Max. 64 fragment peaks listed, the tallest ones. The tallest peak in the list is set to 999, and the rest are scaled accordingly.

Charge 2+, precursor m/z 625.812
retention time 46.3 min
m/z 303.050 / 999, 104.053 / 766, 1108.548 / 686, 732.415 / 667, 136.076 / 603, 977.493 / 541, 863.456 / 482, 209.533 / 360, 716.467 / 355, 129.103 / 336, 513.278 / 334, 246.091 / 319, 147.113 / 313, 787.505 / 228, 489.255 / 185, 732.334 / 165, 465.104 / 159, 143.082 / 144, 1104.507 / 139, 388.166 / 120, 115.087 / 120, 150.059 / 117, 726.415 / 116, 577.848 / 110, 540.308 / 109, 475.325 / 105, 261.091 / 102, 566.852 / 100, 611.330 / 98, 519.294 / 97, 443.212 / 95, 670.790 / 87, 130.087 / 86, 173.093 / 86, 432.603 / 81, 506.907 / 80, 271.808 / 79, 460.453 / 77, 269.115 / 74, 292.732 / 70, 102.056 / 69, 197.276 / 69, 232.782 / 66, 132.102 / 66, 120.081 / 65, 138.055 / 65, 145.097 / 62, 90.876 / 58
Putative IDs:
* AAMNMGRPFQK [very strong, 99%]
Intensity explained: 51%
From protein: La-related protein 4 (LARP4, Q71RC2)
Protein's organism: Homo sapiens
Observed mass: 1249.609 Da
Stretches of unproven order: G6-R7, P8-Q10
Fragment annotation: 104.053 = M immonium | 1108.548 = y9 | 732.415 = y6 | 977.493 = y8 | 863.456 = y7 | 129.103 = y1-H2O | 246.091 = MN internal | 147.113 = y1 | 489.255 = y8++ | 732.334 = b7 | 143.082 = b2 | 1104.507 = b10 | 388.166 = b4 | 115.087 = a2 | 519.294 = y4 | 130.087 = y1-NH3 | 120.081 = F immonium

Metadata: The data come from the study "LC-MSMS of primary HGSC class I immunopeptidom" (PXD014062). The material is from Homo sapiens. Sample conditions: material: ovarian tumor tissue; clinical group: high-grade serous ovarian carcinoma; extract: MHC class I immunoprecipitated peptides (W6/32). The spectra come from peptides that were not subjected to protease digestion. The instrument in this experiment was Q Exactive HF.